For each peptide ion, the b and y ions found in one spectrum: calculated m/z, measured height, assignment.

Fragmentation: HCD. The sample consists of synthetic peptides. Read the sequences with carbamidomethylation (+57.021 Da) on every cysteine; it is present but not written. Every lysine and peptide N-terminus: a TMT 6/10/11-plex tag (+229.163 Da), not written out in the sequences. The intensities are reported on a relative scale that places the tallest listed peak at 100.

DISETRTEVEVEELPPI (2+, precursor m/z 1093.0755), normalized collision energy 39
productMz=229.1547 h=100.0 ann=y2
productMz=326.2074 h=79.0 ann=y3
productMz=345.1971 h=21.0 ann=b1
productMz=458.2812 h=7.0 ann=b2
productMz=545.3132 h=3.0 ann=b3
productMz=581.3011 h=6.0 ann=b8(2+)
productMz=674.3558 h=7.0 ann=b4
productMz=695.3566 h=24.0 ann=b10(2+)
productMz=744.8908 h=9.0 ann=b11(2+)
productMz=775.4035 h=3.0 ann=b5
productMz=809.4121 h=31.0 ann=b12(2+)
productMz=873.9334 h=40.0 ann=b13(2+)
productMz=930.4754 h=4.0 ann=b14(2+)
productMz=1161.5948 h=4.0 ann=b8
productMz=1389.7059 h=5.0 ann=b10
productMz=1488.7743 h=3.0 ann=b11
productMz=1617.8169 h=4.0 ann=b12
productMz=1746.8595 h=8.0 ann=b13

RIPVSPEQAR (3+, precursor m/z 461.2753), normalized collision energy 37
productMz=175.1190 h=47.0 ann=y1
productMz=193.6393 h=43.0 ann=b1(2+)
productMz=246.1561 h=7.0 ann=y2
productMz=250.1813 h=6.0 ann=b2(2+)
productMz=298.7077 h=15.0 ann=b3(2+)
productMz=300.6586 h=39.0 ann=y5(2+)
productMz=344.1747 h=5.0 ann=y6(2+)
productMz=348.2419 h=12.0 ann=b4(2+)
productMz=374.2146 h=33.0 ann=y3
productMz=386.2713 h=16.0 ann=b1
productMz=391.7579 h=38.0 ann=b5(2+)
productMz=440.2843 h=4.0 ann=b6(2+)
productMz=499.3554 h=4.0 ann=b2
productMz=503.2572 h=27.0 ann=y4
productMz=504.8056 h=65.0 ann=b7(2+)
productMz=568.8349 h=40.0 ann=b8(2+)
productMz=596.4081 h=1.0 ann=b3
productMz=600.3100 h=100.0 ann=y5
productMz=604.3535 h=14.0 ann=b9(2+)
productMz=687.3420 h=80.0 ann=y6
productMz=695.4766 h=5.0 ann=b4
productMz=782.5086 h=6.0 ann=b5
productMz=786.4105 h=13.0 ann=y7
productMz=883.4632 h=29.0 ann=y8
productMz=996.5472 h=6.0 ann=y9
productMz=1008.6039 h=6.0 ann=b7

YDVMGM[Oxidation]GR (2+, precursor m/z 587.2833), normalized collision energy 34
productMz=175.1190 h=26.0 ann=y1
productMz=232.1404 h=20.0 ann=y2
productMz=393.2336 h=21.0 ann=b1
productMz=436.1973 h=3.0 ann=y4
productMz=508.2605 h=100.0 ann=b2
productMz=567.2378 h=5.0 ann=y5
productMz=607.3289 h=34.0 ann=b3
productMz=666.3062 h=22.0 ann=y6
productMz=738.3694 h=25.0 ann=b4
productMz=781.3331 h=6.0 ann=y7
productMz=795.3909 h=25.0 ann=b5
productMz=942.4263 h=6.0 ann=b6
productMz=999.4477 h=4.0 ann=b7

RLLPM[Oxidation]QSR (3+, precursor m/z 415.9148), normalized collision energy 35
productMz=175.1190 h=90.5 ann=y1
productMz=193.6393 h=100.0 ann=b1(2+)
productMz=250.1813 h=50.0 ann=b2(2+)
productMz=262.1510 h=31.0 ann=y2
productMz=306.7234 h=95.2 ann=b3(2+)
productMz=317.6525 h=73.8 ann=y5(2+)
productMz=355.2498 h=31.0 ann=b4(2+)
productMz=374.1945 h=14.3 ann=y6(2+)
productMz=386.2713 h=16.7 ann=b1
productMz=390.2096 h=95.2 ann=y3
productMz=428.7675 h=28.6 ann=b5(2+)
productMz=492.7967 h=16.7 ann=b6(2+)
productMz=499.3554 h=4.8 ann=b2
productMz=536.3127 h=14.3 ann=b7(2+)
productMz=537.2449 h=19.0 ann=y4
productMz=612.4395 h=14.3 ann=b3
productMz=634.2977 h=52.4 ann=y5

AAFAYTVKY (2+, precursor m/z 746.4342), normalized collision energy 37
productMz=301.2073 h=79.0 ann=b1
productMz=372.2444 h=89.0 ann=b2
productMz=519.3129 h=89.0 ann=b3
productMz=539.3391 h=86.0 ann=y2
productMz=590.3500 h=100.0 ann=b4
productMz=638.4075 h=38.0 ann=y3
productMz=655.8973 h=40.0 ann=b8(2+)
productMz=739.4551 h=57.0 ann=y4
productMz=753.4133 h=68.0 ann=b5
productMz=854.4610 h=61.0 ann=b6
productMz=902.5185 h=44.0 ann=y5
productMz=953.5294 h=28.0 ann=b7
productMz=973.5556 h=33.0 ann=y6
productMz=1120.6240 h=26.0 ann=y7
productMz=1191.6611 h=27.0 ann=y8

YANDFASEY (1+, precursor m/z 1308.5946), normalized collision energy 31
productMz=393.2336 h=23.0 ann=b1
productMz=464.2707 h=18.0 ann=b2
productMz=578.3136 h=14.0 ann=b3
productMz=693.3405 h=100.0 ann=b4
productMz=840.4089 h=39.0 ann=b5
productMz=911.4460 h=34.0 ann=b6
productMz=998.4781 h=18.0 ann=b7
productMz=1127.5206 h=19.0 ann=b8

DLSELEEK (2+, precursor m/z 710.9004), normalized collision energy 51
productMz=345.1971 h=100.0 ann=b1
productMz=376.2757 h=12.0 ann=y1
productMz=458.2812 h=23.0 ann=b2
productMz=505.3183 h=6.0 ann=y2
productMz=545.3132 h=27.0 ann=b3
productMz=634.3609 h=3.0 ann=y3
productMz=674.3558 h=25.0 ann=b4
productMz=747.4450 h=2.0 ann=y4
productMz=787.4399 h=4.0 ann=b5
productMz=916.4825 h=2.0 ann=b6